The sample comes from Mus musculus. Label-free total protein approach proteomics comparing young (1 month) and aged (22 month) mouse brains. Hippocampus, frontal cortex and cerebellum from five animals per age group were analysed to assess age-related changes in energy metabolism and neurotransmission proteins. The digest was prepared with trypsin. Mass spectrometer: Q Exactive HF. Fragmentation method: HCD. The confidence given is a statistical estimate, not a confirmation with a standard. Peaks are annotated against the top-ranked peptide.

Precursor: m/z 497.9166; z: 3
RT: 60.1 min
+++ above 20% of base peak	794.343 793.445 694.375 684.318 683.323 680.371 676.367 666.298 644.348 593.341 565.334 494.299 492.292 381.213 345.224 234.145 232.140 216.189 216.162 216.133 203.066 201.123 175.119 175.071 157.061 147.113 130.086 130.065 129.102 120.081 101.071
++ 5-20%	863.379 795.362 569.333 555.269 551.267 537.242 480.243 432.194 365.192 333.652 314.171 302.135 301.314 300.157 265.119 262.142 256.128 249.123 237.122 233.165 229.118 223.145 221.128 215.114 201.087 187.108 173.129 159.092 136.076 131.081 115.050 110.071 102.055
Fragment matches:
175.119  y1
232.140  y2
345.224  y3
492.292  y4
593.341  y5
680.371  y6
555.269  y9²⁺
215.114  y2-NH3
365.192  b3-H2O
551.267  b4-H2O
666.298  b5-H2O
333.652  b5-H2O²⁺
102.055  a1
683.323  internal PRWDQ
101.071  Imm-Q
120.081  Imm-F
159.092  Imm-W
Peptide call: EPRWDQSTFIGR - weak, 50%; EPRWDQSTFLGR - weak, 50%
Apparently also in the isolation window: SDVEAIFSK, charge 2, m/z 498.26; its peaks: y1 147.113, b2 203.066, y2 234.145, b3 302.135, y3 381.213, y4 494.299, y5 565.334, y6 694.375, y7 793.445